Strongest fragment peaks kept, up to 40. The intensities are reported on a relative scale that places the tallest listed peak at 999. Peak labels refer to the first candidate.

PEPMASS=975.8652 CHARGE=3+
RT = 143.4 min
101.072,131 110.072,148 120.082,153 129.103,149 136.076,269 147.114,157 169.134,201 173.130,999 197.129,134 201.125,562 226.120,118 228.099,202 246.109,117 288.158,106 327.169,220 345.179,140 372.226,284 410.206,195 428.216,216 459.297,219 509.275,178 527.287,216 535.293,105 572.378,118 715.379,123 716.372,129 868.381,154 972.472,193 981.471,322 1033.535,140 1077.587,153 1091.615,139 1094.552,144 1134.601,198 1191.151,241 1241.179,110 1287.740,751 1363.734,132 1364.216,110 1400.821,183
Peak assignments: {"a2": 173.130, "y13": 1287.740, "b2": 201.125, "imm Y": 136.076, "y24++": 1191.151, "b4-H2O": 327.169, "y5": 459.297, "b5-H2O": 428.216, "b6-H2O": 527.287, "internal-SGT-H2O": 228.099, "internal-PV-CO": 169.134, "y23++": 1134.601, "y14": 1400.821, "y1": 147.114, "y1-H2O": 129.103, "imm H": 110.072, "b4": 345.179, "y11": 1091.615, "internal-PV": 197.129, "y6": 572.378, "internal-SGT": 246.109, "b3": 288.158}
Peptide call: SLSGTVIDSGDGVTHVIPVAEGYVIGAAIK
Match confidence: 90%
PTMs: none
Share of listed intensity explained: 66%
Species: Candida albicans
Neutral mass: 2924.574 Da

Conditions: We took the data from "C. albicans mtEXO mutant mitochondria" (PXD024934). The sample material stems from Candida albicans. The study examines how loss of the main mitochondrial RNA-degrading complex (mtEXO) changes the mitochondrial proteome of Candida albicans. Proteins from mitochondria isolated from mutant and control strains were compared by LC-MS/MS. Sample details: material: isolated mitochondria; extract: FASP trypsin digest. Enzymatic digestion was performed using trypsin. Spectra were recorded on LTQ Orbitrap Elite using HCD fragmentation.